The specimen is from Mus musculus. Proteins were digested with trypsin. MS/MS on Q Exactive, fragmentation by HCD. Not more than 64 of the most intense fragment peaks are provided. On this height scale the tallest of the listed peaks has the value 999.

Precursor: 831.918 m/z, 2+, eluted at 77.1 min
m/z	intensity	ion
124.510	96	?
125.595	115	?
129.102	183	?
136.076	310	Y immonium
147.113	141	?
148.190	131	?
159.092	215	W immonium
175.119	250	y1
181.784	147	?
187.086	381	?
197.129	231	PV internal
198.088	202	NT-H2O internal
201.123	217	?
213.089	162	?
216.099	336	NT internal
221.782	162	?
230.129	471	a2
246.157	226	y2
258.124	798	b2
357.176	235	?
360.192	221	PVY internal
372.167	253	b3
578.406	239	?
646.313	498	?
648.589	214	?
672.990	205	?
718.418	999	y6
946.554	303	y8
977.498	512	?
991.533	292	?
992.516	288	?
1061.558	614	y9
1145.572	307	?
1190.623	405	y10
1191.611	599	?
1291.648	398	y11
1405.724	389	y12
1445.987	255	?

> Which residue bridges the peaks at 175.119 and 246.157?
Delta = 71.038; match: alanine (A) (residue mass 71.037).

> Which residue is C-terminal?
R, that is, arginine.

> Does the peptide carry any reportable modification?
No, nothing to report.

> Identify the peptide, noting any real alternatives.
AWNTEDDLPVYLAR
P(correct): 0.99

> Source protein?
Dihydropyrimidinase-related protein 1 (Crmp1, Q6P1J1), residues 7 to 20.